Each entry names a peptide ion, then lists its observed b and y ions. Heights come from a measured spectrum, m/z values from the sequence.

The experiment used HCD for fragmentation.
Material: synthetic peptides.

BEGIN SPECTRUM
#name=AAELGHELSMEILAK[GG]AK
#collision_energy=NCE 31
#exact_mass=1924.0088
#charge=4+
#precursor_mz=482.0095
Mass | Int. | Ion
143.081 | 0.16 | b2
147.113 | 0.04 | y1
218.150 | 0.10 | y2
266.166 | 0.04 | y4^2
272.124 | 0.05 | b3
322.708 | 0.10 | y5^2
379.250 | 0.01 | y6^2
411.211 | 0.01 | b8^2
454.727 | 0.05 | b9^2
460.288 | 0.36 | y3
520.247 | 0.03 | b10^2
531.325 | 1.00 | y4
579.289 | 0.02 | b6
584.769 | 0.08 | b11^2
644.409 | 0.56 | y5
708.331 | 0.06 | b7
757.493 | 0.09 | y6
821.415 | 0.09 | b8
886.536 | 0.03 | y7
908.447 | 0.19 | b9
1039.488 | 0.09 | b10
1168.530 | 0.23 | b11
END SPECTRUM

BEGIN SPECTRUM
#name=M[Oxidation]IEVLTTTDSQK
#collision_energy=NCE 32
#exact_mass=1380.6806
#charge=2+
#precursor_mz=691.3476
Mass | Int. | Ion
147.113 | 0.08 | y1
261.127 | 0.92 | b2
275.171 | 0.06 | y2
362.203 | 0.34 | y3
390.169 | 1.00 | b3
477.230 | 0.18 | y4
489.238 | 0.28 | b4
578.278 | 0.25 | y5
602.322 | 0.03 | b5
679.326 | 0.37 | y6
703.370 | 0.02 | b6
780.373 | 0.92 | y7
893.457 | 0.97 | y8
992.526 | 0.58 | y9
1121.568 | 0.85 | y10
1234.652 | 0.08 | y11
END SPECTRUM

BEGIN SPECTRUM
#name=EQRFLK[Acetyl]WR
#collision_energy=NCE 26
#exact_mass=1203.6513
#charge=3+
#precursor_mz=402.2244
Mass | Int. | Ion
175.119 | 0.15 | y1
181.103 | 0.02 | y2^2
266.156 | 0.08 | y3^2
322.698 | 0.01 | y4^2
361.198 | 0.82 | y2
414.210 | 0.02 | b3
474.282 | 0.24 | y6^2
531.304 | 1.00 | y3
538.312 | 0.16 | y7^2
561.278 | 0.03 | b4
644.388 | 0.13 | y4
791.456 | 0.02 | y5
END SPECTRUM

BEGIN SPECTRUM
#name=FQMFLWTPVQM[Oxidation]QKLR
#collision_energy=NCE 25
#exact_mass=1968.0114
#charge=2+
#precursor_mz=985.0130
Mass | Int. | Ion
175.119 | 0.07 | y1
276.134 | 0.40 | b2
407.175 | 0.27 | b3
554.243 | 0.20 | b4
667.327 | 0.27 | b5
781.929 | 0.13 | y12^2
819.451 | 0.07 | y6
847.449 | 0.27 | y13^2
853.407 | 0.20 | b6
954.454 | 0.20 | b7
1015.572 | 1.00 | y8
1116.619 | 0.73 | y9
1302.699 | 0.67 | y10
1415.783 | 0.20 | y11
1693.892 | 0.07 | y13
END SPECTRUM

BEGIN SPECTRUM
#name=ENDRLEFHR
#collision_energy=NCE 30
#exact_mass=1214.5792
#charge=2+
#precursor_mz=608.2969
Mass | Int. | Ion
175.119 | 1.00 | y1
244.093 | 0.02 | b2
312.178 | 0.09 | y2
429.241 | 0.85 | y6^2
459.246 | 0.38 | y3
486.754 | 0.09 | y7^2
515.221 | 0.06 | b4
521.241 | 0.07 | b8^2
543.776 | 0.58 | y8^2
588.289 | 0.12 | y4
628.305 | 0.02 | b5
701.373 | 0.20 | y5
757.348 | 0.27 | b6
904.416 | 0.23 | b7
1041.475 | 0.61 | b8
END SPECTRUM

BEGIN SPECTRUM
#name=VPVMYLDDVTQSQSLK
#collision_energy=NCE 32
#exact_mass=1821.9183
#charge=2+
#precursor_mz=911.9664
Mass | Int. | Ion
147.113 | 0.06 | y1
197.128 | 1.00 | b2
260.197 | 0.05 | y2
296.197 | 0.36 | b3
347.229 | 0.13 | y3
427.237 | 0.24 | b4
475.287 | 0.08 | y4
562.320 | 0.36 | y5
590.301 | 0.11 | b5
690.378 | 0.13 | y6
703.385 | 0.04 | b6
791.426 | 0.32 | y7
818.412 | 0.04 | b7
862.432 | 0.10 | y15^2
890.494 | 0.17 | y8
933.439 | 0.09 | b8
1005.521 | 0.22 | y9
1032.507 | 0.04 | b9
1120.548 | 0.47 | y10
1233.632 | 0.45 | y11
1396.695 | 0.40 | y12
1527.736 | 0.34 | y13
1626.804 | 0.12 | y14
1723.857 | 0.01 | y15
END SPECTRUM

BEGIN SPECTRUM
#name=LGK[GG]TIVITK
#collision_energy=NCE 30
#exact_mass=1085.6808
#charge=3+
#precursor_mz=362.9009
Mass | Int. | Ion
147.113 | 0.53 | y1
171.113 | 0.15 | b2
207.129 | 0.04 | b3^2
248.160 | 1.00 | y2
361.245 | 0.59 | y3
413.251 | 0.13 | b3
460.313 | 0.54 | y4
514.298 | 0.21 | b4
573.397 | 0.10 | y5
627.382 | 0.13 | b5
674.445 | 0.13 | y6
END SPECTRUM

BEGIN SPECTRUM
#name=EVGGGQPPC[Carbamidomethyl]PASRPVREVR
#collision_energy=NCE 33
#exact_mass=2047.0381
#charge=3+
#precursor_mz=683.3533
Mass | Int. | Ion
175.119 | 0.05 | y1
229.118 | 0.07 | b2
274.187 | 0.09 | y2
583.841 | 0.05 | y10^2
663.857 | 0.04 | y11^2
712.383 | 0.16 | y12^2
760.909 | 1.00 | y13^2
824.939 | 0.04 | y14^2
853.449 | 0.07 | y15^2
881.960 | 0.10 | y16^2
887.936 | 0.05 | b17^2
910.471 | 0.52 | y17^2
END SPECTRUM

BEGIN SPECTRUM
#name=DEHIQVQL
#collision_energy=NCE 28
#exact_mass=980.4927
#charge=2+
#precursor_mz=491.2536
Mass | Int. | Ion
132.102 | 0.40 | y1
260.160 | 0.09 | y2
312.143 | 0.21 | b5^2
359.229 | 0.02 | y3
361.677 | 0.08 | b6^2
382.136 | 0.25 | b3
495.220 | 0.27 | b4
623.278 | 1.00 | b5
722.347 | 0.72 | b6
850.405 | 0.23 | b7
END SPECTRUM

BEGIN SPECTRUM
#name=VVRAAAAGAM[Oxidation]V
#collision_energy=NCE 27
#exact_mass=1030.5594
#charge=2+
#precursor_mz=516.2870
Mass | Int. | Ion
118.086 | 0.04 | y1
199.144 | 0.02 | b2
265.122 | 0.45 | y2
336.159 | 0.06 | y3
348.711 | 0.12 | b8^2
355.245 | 0.03 | b3
384.230 | 0.51 | b9^2
393.180 | 0.06 | y4
457.747 | 0.34 | b10^2
464.217 | 0.05 | y5
497.319 | 0.07 | b5
535.254 | 0.03 | y6
568.357 | 0.14 | b6
639.394 | 0.23 | b7
696.415 | 0.25 | b8
767.452 | 1.00 | b9
833.430 | 0.03 | y9
914.488 | 0.15 | b10
932.498 | 0.01 | y10
END SPECTRUM